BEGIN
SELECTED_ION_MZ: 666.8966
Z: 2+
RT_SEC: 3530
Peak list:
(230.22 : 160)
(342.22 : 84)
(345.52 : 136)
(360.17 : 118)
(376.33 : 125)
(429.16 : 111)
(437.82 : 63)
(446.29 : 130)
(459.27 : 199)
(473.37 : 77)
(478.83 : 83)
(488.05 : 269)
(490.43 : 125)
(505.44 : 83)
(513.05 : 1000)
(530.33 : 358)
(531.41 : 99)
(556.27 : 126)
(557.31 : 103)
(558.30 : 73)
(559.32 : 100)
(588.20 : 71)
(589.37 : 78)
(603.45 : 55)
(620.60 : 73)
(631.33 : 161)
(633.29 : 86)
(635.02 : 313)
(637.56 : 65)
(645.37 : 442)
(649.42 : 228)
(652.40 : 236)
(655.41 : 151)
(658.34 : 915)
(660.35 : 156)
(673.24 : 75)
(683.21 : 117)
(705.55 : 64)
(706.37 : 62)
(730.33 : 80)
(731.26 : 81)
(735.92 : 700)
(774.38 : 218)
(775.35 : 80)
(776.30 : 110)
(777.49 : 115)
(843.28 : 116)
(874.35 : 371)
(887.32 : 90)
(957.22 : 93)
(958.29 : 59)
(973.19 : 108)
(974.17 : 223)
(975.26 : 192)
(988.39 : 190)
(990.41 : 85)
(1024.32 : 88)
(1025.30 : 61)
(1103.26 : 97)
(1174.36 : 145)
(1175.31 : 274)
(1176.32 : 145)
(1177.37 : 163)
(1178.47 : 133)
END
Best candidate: [+229.1629]-DTINGLNK[+229.1629]
Estimated confidence: almost certain
Lower-ranked matches: none in contention
Molecular formula: C52[13C]8H103N13[15N]2O18
Error: -2.1 ppm
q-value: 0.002
Protein match: Peptide-N(4)-(N-acetyl-beta-glucosaminyl)asparagine amidase (NGLY1, Q96IV0)
Location: 412-419
Measured neutral mass: 1331.779 Da
Stretches of unproven order: none
Annotated peaks: y1 376.33; b2 446.29; y2-NH3 473.37; y2 490.43; b3 559.32; y3 603.45; b4-H2O 655.41; y4 660.35; b4 673.24; b5 730.33; y5 774.38; y5 iso1 775.35; b6 843.28; y6 887.32; y7 988.39

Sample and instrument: Biological source: Homo sapiens. Sample details: run type: fraction series; material: hiPSC-derived pancreatic endocrine cells and adult pancreatic islets (mixed in TMT pool); extract: basic pH reversed-phase peptide fraction. The proteins had been digested by trypsin. Mass spectrometer Orbitrap Fusion, fragmentation CID. Fragment tolerance: 0.5 m/z.